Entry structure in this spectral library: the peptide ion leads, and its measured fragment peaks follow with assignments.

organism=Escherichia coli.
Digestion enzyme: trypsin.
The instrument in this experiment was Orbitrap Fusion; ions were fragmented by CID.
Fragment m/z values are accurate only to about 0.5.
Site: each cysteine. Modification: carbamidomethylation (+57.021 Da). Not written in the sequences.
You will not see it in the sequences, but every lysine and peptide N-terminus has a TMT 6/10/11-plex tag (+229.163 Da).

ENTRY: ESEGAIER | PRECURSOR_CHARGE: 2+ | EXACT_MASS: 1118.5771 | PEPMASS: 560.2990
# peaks
175.01 14 y_1; 176.07 2; 226.10 1; 230.10 10; 252.08 2
269.09 6; 287.02 5 y_2-NH3; 331.14 6 a_1; 345.15 3; 359.24 12 b_1
376.22 4; 381.78 2; 400.27 4 y_3-NH3; 417.10 2 y_3; 430.19 2
445.04 2; 446.24 7 b_2; 474.21 1; 488.22 1; 494.76 7
503.11 4; 504.30 3; 538.40 2; 539.26 4; 542.50 2
544.84 3; 545.27 42 y_5; 546.04 6; 547.21 7 a_3; 549.73 3
550.85 1; 551.34 27 precursor-H2O(2+); 575.38 40 b_3; 616.28 2; 632.27 8 b_4
633.15 2 b_4 iso1; 646.39 2; 674.31 4 y_6; 675.23 4; 685.31 2 b_5-H2O
690.36 3; 703.27 43 b_5; 704.24 7 b_5 iso1; 744.31 3 y_7-NH3; 761.31 25 y_7
762.36 5 y_7 iso1; 775.44 2; 788.39 4 a_6; 816.42 46 b_6; 817.30 5 b_6 iso1
819.36 2; 872.40 3; 890.38 13; 891.45 2; 917.48 5 a_7
944.39 8; 945.43 66 b_7; 946.56 8 b_7 iso1; 960.97 4; 961.44 100
962.43 11; 963.39 11; 964.47 2; 989.44 2
Confidence: confident, 99%

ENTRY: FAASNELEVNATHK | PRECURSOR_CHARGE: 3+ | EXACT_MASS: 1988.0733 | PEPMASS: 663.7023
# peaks
230.12 25; 257.10 18 y_2(2+); 376.25 62 y_1; 377.26 19; 391.55 14
400.43 11 y_5(2+); 425.36 20; 448.46 14; 449.65 28; 481.96 35 b_7(2+)
513.30 73 y_2; 514.43 26; 519.23 15 b_3; 538.06 11; 546.16 21 b_8(2+)
546.81 28; 547.64 18; 548.28 21; 614.26 51 y_3; 615.29 25 y_3 iso1
641.95 27; 643.17 23; 648.78 16; 652.27 100; 654.81 30
657.98 48 precursor-H2O(3+); 685.31 25 y_4; 688.25 25 b_11(2+); 688.93 38; 720.32 14 b_5
721.34 12; 730.55 14; 745.32 12; 782.37 11 y_5-NH3; 799.17 87
800.39 28; 807.20 22 y_13(2+) or b_13(2+); 807.94 13; 849.37 68 b_6; 850.32 40 b_6 iso1
873.47 12; 874.35 19; 880.54 12; 895.43 14; 896.42 13
897.33 17; 898.48 28 y_6; 899.41 11 y_6 iso1; 908.02 43; 909.37 39
910.31 12; 916.40 69; 962.45 26 b_7; 963.51 16 b_7 iso1; 1005.49 16
1010.38 11; 1091.50 46 b_8; 1092.56 43; 1093.45 12; 1094.42 12
1168.46 52; 1169.53 23; 1190.56 16 b_9; 1191.62 16
Confidence: confident, 99%